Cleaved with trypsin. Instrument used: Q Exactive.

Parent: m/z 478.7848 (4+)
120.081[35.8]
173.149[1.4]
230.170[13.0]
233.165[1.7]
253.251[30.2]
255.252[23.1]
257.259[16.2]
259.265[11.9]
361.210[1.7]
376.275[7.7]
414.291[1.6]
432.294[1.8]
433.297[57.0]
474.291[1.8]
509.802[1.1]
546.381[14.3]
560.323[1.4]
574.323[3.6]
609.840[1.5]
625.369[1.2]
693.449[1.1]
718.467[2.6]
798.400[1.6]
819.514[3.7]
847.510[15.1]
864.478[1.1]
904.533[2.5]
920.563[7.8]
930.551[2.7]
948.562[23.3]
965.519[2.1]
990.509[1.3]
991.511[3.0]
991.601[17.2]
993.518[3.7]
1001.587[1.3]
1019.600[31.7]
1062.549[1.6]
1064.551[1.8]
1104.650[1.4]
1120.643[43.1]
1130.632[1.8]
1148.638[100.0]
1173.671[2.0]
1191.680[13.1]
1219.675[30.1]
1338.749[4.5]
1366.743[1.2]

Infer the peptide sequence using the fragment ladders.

The neutral mass is 1911.110 Da for the 4+ precursor at m/z 478.7848.

We read the y series from the C-terminus, starting from water plus a proton (19.018):
y1 376.275: +357.257 = K(+229.16)
y2 433.297: +57.022 = G
y3 546.381: +113.084 = L/I
y4 693.449: +147.068 = F
Delta (MH+ - last y): 1218.67 = an open gap

b series, N-terminal end first, starting from the mass of a proton (1.007):
b1 361.210: +360.203 = M with the terminal +229.16
b2 718.467: +357.257 = K(+229.16)
b3 847.510: +129.043 = E
b4 948.562: +101.052 = T
b5 1019.600: +71.038 = A
b6 1148.638: +129.038 = E
b7 1219.675: +71.037 = A
b8 1366.743: +147.068 = F
Taking water and the last b ion from MH+ leaves 527.36 = an open gap

The matched peptide reads [+229.1629]-MK[+229.1629]ETAEAFLGK[+229.1629] and has a calculated mass of 1911.111 Da. Telling L from I takes more than these masses.

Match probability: 0.99
Assigned peaks:
  120.081 imm F
  230.170 whole tag
  361.210 b1+
  376.275 y1+
  433.297 y2+
  546.381 y3+
  693.449 y4+
  718.467 b2+
  819.514 a3+
  847.510 b3+
  920.563 a4+
  930.551 b4-H2O+
  948.562 b4+
  991.601 a5+
  1001.587 b5-H2O+
  1019.600 b5+
  1120.643 a6+
  1130.632 b6-H2O+
  1148.638 b6+
  1191.680 a7+
  1219.675 b7+
  1338.749 a8+
  1366.743 b8+